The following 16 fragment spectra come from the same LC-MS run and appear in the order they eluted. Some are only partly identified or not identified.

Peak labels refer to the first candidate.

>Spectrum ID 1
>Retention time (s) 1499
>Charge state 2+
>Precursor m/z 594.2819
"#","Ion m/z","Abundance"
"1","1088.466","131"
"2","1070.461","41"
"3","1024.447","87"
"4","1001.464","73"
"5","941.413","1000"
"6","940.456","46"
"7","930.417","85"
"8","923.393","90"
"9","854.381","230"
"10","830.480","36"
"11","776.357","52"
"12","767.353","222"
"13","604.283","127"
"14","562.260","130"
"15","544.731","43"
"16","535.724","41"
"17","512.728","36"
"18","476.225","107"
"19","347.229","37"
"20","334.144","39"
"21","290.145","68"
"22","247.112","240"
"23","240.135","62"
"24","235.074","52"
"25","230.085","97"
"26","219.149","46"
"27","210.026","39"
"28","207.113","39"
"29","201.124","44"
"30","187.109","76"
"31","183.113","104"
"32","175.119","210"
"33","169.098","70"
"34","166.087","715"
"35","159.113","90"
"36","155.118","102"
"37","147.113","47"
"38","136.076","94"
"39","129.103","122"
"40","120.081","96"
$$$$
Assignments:
ion	m/z
y6	767.353
y1-H2O	129.103
immonium Y	136.076
a2	159.113
y7	930.417
b2	187.109
y8	1001.464
b2-H2O	169.098
b3-H2O	240.135
y1	147.113
y9-H2O	1070.461
y3	347.229
Putative peptide: VSAYSDW(diox)ISK [85%]
Modified residues: dioxidation on W7
Chemical formula: C53H78N12O19

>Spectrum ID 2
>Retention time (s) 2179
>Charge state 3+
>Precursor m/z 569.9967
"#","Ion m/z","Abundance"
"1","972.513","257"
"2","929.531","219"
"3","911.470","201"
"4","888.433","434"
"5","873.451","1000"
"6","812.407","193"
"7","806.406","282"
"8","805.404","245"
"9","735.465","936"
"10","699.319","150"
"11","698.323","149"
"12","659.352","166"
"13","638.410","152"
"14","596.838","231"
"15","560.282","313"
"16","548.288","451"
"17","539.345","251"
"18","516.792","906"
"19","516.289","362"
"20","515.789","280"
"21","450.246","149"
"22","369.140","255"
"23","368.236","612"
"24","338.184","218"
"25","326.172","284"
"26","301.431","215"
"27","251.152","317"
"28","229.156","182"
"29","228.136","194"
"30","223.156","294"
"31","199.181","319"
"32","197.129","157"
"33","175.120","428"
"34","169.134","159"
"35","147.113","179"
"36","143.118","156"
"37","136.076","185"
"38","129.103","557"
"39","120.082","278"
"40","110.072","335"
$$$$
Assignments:
ion	m/z
b7	873.451
y6	735.465
y6++	368.236
b4	548.288
y1	175.120
immonium H	110.072
int. EVP	326.172
b8	972.513
y4	539.345
immonium Y	136.076
y5	638.410
Putative peptide: RYEVPIDVPVVHKR at M+1 [90%]
Modified residues: none
Chemical formula: C78H127N23O20

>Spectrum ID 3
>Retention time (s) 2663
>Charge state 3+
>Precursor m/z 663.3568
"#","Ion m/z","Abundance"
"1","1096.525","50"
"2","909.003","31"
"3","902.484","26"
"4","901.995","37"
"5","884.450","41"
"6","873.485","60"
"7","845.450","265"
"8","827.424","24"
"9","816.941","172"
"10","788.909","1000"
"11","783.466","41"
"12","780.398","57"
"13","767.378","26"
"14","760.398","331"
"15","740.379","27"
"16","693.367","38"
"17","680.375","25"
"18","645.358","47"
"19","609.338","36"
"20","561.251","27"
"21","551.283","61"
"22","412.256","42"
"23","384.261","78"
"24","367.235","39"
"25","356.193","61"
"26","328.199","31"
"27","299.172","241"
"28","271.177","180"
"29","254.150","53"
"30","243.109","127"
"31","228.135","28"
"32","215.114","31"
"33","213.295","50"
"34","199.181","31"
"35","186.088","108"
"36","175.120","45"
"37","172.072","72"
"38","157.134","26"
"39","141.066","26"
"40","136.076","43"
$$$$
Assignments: no ion series assigned
Putative peptide: no reliable match

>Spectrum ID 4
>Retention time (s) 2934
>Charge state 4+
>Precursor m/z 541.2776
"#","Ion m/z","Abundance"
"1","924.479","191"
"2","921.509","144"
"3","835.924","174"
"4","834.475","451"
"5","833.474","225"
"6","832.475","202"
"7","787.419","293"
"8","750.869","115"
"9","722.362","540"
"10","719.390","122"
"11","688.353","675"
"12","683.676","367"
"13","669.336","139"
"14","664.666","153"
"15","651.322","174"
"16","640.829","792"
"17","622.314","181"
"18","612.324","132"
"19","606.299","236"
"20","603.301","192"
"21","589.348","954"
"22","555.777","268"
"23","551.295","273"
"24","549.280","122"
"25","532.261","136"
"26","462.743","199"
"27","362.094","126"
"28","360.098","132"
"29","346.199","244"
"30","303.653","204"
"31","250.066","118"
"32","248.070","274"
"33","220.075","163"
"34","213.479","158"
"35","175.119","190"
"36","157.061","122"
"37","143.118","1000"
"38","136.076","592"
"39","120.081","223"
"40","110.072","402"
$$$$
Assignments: no ion series assigned
Putative peptide: no confident match

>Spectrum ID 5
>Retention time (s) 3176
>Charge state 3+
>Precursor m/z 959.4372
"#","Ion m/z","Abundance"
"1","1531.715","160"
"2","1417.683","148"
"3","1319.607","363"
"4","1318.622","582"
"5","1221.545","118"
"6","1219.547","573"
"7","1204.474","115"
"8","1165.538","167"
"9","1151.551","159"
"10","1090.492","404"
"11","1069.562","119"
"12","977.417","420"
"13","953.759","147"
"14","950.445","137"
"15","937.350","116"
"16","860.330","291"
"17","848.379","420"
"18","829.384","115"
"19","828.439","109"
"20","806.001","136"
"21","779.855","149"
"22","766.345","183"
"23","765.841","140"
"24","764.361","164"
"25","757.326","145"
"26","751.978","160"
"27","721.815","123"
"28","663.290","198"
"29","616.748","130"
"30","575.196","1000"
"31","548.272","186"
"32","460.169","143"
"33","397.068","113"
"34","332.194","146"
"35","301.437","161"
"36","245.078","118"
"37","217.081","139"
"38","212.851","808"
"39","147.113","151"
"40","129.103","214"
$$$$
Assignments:
ion	m/z
b5	575.196
y12	1318.622
y11	1219.547
y8	848.379
y9	977.417
y10	1090.492
b8	860.330
y1-H2O	129.103
y6	663.290
y5	548.272
y14	1531.715
y21++	1151.551
y1	147.113
b14++	779.855
y13	1417.683
prec-NH3+++	953.759
y3	332.194
b4-H2O	460.169
int. SE	217.081
b17++	950.445
b11++	616.748
int. DE	245.078
b15++	829.384
Putative peptide: M(ox)AC(cam)VD(-h2o)PSTKDELNVVEIEGQDSEGQK [65%]

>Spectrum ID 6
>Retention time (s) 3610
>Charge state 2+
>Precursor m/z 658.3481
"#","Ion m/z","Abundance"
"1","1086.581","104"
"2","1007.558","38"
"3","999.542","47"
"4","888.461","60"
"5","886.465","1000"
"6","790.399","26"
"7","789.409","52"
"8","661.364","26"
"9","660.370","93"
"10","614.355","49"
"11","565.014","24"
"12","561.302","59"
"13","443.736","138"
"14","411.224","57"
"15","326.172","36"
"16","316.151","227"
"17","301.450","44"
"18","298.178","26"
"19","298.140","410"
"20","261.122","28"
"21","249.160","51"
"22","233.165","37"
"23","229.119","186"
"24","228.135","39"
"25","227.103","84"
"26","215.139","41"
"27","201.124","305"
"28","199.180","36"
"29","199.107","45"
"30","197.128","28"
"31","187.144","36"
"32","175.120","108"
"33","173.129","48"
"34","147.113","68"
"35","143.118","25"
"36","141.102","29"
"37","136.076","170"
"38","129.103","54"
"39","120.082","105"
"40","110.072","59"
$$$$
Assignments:
ion	m/z
y8	886.465
b3-H2O	298.140
a2	201.124
b3	316.151
b2	229.119
y8++	443.736
y1	175.120
y10	1086.581
y6	660.370
int. PE	227.103
y5	561.302
b4-H2O	411.224
y7	789.409
y9	999.542
int. PE-CO	199.107
int. PEV	326.172
int. SLP	298.178
Putative peptide: DLSLPEVSVAER at M+1 [99%]
Modified residues: none
Chemical formula: C56H95N15O21

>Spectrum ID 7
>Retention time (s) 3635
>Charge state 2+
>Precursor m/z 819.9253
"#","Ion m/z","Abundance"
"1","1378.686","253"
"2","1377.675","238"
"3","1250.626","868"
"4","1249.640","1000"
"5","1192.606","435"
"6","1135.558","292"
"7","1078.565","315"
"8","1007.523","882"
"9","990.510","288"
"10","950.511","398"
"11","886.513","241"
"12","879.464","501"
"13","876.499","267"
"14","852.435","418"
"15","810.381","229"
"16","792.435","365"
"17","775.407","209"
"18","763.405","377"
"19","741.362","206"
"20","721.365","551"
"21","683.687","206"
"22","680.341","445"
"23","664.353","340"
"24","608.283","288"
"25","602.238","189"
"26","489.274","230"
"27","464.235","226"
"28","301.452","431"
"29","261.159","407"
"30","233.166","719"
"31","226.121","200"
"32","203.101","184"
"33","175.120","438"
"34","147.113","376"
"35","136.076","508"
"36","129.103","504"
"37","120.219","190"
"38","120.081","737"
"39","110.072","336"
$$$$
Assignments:
ion	m/z
y14	1249.640
y10	1007.523
immonium F	120.081
a2	233.166
y8	879.464
y15-H2O++	680.341
y1	175.120
y13	1192.606
b2	261.159
y9	950.511
y7	792.435
y11	1078.565
y10-NH3	990.510
y15 13C	1378.686
y15	1377.675
y4	489.274
y7-NH3	775.407
b9-H2O	741.362
Putative peptide: FLQGGGAGASGFVSNLR at M+1 [99%]
Modified residues: none
Chemical formula: C72H112N22O22

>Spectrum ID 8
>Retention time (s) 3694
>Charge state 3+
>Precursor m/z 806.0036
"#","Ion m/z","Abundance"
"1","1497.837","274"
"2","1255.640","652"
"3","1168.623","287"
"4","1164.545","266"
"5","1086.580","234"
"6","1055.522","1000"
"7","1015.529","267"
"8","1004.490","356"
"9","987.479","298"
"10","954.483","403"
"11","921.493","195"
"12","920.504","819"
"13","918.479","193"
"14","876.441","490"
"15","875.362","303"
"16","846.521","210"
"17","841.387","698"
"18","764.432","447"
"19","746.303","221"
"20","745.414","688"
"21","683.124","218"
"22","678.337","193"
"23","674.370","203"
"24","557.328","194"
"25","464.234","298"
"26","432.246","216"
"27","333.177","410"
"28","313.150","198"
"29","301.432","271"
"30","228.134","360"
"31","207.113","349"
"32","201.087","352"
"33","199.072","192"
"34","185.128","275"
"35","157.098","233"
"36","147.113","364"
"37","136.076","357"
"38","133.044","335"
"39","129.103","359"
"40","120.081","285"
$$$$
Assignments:
ion	m/z
y7	745.414
y8	876.441
y3	333.177
y1	147.113
y1-H2O	129.103
y9	1004.490
immonium C(cam)	133.044
b8	875.362
y9-NH3	987.479
y10	1164.545
b7	746.303
y4	432.246
y6	674.370
Putative peptide: AGQQM(ox)DVESC(cam)EC(cam)QMAEIVGEK at M+1 [99%]
Modified residues: oxidation on M5, carbamidomethylation on C10 and carbamidomethylation on C12
Chemical formula: C94H155N27O39S4

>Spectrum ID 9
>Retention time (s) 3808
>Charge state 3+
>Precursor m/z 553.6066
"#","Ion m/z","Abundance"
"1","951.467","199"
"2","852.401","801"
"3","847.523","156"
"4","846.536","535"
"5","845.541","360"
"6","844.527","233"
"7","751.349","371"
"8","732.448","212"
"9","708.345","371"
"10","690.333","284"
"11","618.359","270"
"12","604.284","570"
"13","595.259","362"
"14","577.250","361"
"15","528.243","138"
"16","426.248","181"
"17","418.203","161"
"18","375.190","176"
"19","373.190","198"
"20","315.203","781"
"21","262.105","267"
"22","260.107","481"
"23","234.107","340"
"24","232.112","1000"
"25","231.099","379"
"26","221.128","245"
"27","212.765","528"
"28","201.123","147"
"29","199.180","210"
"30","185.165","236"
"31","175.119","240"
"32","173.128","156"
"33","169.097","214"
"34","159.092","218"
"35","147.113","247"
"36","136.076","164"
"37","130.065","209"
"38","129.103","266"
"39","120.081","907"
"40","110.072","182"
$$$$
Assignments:
ion	m/z
immonium F	120.081
y6	852.401
y4	604.284
b9	708.345
y5	751.349
b8	595.259
b8-H2O	577.250
b9-H2O	690.333
y1	175.119
immonium W	159.092
y7	951.467
immonium H	110.072
y3	418.203
Putative peptide: GHGAGGASIVTFWD(cam)AR [40%]

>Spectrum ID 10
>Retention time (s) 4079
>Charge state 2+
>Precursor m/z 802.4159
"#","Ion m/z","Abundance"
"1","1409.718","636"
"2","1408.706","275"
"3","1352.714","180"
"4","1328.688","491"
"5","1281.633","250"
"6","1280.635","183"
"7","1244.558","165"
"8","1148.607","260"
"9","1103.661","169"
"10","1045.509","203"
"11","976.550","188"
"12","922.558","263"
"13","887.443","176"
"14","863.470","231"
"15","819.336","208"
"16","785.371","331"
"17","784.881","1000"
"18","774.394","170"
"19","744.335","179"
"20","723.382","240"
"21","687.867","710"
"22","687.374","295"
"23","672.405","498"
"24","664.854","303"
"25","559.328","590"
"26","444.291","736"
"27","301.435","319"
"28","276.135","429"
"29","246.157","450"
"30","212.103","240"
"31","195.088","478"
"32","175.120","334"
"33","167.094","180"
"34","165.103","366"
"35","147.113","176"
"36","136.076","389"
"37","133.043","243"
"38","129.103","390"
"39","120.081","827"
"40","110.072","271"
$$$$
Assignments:
ion	m/z
immonium F	120.081
y4	444.291
y5	559.328
y6	672.405
y12	1328.688
b2	276.135
y1	175.120
y12++	664.854
immonium H	110.072
y8	922.558
b7	819.336
b9	1045.509
Putative peptide: FQSGDFHIIN(deam)GVLR [98%]
Modified residues: deamidation on N10
Chemical formula: C73H110N20O21

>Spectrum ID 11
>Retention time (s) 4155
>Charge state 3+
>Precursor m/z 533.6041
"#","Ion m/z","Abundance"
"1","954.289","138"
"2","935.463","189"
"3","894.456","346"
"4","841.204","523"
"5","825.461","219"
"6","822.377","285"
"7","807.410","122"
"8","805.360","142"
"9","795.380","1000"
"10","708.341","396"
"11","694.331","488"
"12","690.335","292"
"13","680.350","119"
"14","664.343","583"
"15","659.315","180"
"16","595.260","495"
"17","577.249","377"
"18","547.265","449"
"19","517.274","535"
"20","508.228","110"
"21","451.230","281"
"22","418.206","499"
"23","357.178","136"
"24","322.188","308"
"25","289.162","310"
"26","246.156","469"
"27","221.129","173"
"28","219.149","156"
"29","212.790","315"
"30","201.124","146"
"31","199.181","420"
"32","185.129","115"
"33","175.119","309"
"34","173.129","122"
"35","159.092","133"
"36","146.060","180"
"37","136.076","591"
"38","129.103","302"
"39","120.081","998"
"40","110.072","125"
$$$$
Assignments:
ion	m/z
immonium F	120.081
immonium Y	136.076
y6	664.343
y5	517.274
y4	418.206
y3	289.162
y1	175.119
b3-H2O	322.188
b7	822.377
b8	935.463
b6	659.315
b7-NH3	805.360
Putative peptide: KNPN(deam)GFYLFVEGGR [80%]; or KN(deam)PNGFYLFVEGGR [20%]
The fragments leave the site open.

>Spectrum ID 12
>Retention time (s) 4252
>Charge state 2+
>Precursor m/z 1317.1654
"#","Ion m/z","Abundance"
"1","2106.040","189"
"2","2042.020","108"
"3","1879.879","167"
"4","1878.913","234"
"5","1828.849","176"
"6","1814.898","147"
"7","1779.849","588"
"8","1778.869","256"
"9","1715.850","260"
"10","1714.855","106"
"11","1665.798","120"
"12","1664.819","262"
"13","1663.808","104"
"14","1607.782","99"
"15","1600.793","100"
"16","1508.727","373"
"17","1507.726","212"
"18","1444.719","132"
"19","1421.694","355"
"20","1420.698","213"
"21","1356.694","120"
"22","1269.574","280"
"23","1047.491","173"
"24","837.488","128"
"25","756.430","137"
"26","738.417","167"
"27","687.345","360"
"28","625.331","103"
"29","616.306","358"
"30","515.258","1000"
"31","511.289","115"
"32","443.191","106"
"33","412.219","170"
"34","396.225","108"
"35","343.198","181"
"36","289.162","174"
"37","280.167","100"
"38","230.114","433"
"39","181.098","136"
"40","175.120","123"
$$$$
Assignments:
ion	m/z
y4	515.258
b2	230.114
y13 13C	1508.727
y6	687.345
y5	616.306
y12 13C	1421.694
y12	1420.698
y13	1507.726
b3	343.198
y2	289.162
y9	1047.491
b4-H2O	412.219
b8-H2O	738.417
b8	756.430
b9-H2O	837.488
y1	175.120
y12-CH4SO	1356.694
b5-H2O	511.289
y15	1663.808
b7-H2O	625.331
Putative peptide: TQLSVGGLVN(deam)GVSPYINM(ox)VATPENR [40%]

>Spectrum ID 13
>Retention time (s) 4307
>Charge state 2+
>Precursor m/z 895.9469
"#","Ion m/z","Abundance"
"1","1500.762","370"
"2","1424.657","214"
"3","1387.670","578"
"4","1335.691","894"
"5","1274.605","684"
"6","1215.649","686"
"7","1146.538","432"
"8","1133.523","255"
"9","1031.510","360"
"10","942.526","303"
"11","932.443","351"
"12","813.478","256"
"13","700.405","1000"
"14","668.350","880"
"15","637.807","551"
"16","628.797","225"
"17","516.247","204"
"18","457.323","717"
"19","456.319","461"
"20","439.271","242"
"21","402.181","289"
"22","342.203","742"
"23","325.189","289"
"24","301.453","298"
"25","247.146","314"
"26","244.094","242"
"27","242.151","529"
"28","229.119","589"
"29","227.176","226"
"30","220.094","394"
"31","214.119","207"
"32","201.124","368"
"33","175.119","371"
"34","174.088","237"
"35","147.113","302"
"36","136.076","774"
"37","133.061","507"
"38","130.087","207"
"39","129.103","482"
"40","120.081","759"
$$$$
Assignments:
ion	m/z
b10	1274.605
b11	1387.670
b10++	637.807
y1	133.061
b9	1146.538
y2	220.094
b12	1500.762
b2	201.124
b8	1031.510
b7	932.443
b10-H2O++	628.797
Putative peptide: VTELRDW(diox)VDQILASN [85%]
Modified residues: dioxidation on W7
Chemical formula: C77H123N21O28

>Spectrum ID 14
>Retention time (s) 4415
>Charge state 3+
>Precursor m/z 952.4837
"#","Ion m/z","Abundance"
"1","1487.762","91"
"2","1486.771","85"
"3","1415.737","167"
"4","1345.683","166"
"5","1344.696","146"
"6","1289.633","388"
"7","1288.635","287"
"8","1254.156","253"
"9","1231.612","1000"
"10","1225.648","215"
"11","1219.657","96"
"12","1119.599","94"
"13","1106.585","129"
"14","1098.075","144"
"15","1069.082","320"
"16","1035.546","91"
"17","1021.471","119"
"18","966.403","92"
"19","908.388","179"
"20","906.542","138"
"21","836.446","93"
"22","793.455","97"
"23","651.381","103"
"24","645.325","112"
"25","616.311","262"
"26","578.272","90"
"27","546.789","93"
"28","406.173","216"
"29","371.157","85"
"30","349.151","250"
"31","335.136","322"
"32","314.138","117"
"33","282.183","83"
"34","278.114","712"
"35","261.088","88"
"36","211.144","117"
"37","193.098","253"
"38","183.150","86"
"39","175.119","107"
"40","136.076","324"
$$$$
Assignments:
ion	m/z
y10	1231.612
b2	278.114
immonium Y	136.076
y19++	1069.082
y10++	616.311
y22++	1254.156
b3	349.151
y7	908.388
y12	1415.737
y11	1344.696
y8	1021.471
int. LP	211.144
y1	175.119
int. PALLQQ	651.381
y20++	1119.599
y4	578.272
b2-NH3	261.088
int. LP-CO	183.150
y13	1486.771
int. PD(cam)T	371.157
int. PAL	282.183
Putative peptide: YNAPD(cam)TPALLQQAALPLLTNDDC(cam)KR [70%]

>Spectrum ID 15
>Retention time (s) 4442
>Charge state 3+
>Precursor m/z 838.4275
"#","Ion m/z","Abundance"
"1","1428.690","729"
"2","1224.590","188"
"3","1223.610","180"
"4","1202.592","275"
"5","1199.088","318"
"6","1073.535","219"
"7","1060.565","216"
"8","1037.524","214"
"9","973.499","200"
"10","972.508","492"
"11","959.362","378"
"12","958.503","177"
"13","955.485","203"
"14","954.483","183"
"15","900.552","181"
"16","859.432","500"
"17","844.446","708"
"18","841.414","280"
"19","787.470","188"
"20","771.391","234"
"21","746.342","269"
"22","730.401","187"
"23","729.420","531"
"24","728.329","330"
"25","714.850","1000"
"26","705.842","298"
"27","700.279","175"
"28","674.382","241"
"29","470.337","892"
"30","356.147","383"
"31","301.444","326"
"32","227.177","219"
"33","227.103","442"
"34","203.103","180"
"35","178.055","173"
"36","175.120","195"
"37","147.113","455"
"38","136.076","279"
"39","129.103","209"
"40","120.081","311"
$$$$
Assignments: no ion series assigned
Putative peptide: unassigned

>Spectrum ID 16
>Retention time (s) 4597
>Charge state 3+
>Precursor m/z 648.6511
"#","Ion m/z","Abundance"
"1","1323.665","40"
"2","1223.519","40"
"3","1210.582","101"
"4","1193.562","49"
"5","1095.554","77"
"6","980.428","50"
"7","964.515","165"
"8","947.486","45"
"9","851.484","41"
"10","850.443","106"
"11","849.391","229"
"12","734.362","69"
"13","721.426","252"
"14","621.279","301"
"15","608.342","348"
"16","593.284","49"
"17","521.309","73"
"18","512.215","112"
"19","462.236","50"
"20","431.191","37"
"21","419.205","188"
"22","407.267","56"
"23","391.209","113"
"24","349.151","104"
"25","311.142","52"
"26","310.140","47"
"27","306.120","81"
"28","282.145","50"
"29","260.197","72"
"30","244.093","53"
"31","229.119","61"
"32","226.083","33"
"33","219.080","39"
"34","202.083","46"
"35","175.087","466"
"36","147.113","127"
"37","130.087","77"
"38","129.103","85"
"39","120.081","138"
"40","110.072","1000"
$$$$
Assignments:
ion	m/z
immonium H	110.072
y5	608.342
b5-H2O	621.279
y6	721.426
b7	849.391
b4-H2O	419.205
y8	964.515
immonium F	120.081
y1	147.113
int. SNF	349.151
y1-H2O	129.103
b3-H2O	306.120
y1-NH3	130.087
y9	1095.554
y4	521.309
y2	260.197
b6-H2O	734.362
y3	407.267
int. NE	244.093
b5-H2O++	311.142
int. ISNF	462.236
b8	980.428
int. SN	202.083
y8-NH3	947.486
b10	1223.519
int. NE-H2O	226.083
Putative peptide: HDALW(ox)ID(-h2o)MNEISNFIK [40%]

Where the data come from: Sample from Danio rerio. Conditions of this sample: material: gastrointestinal tract. enzyme=trypsin. Run on Q Exactive HF, fragmented with HCD.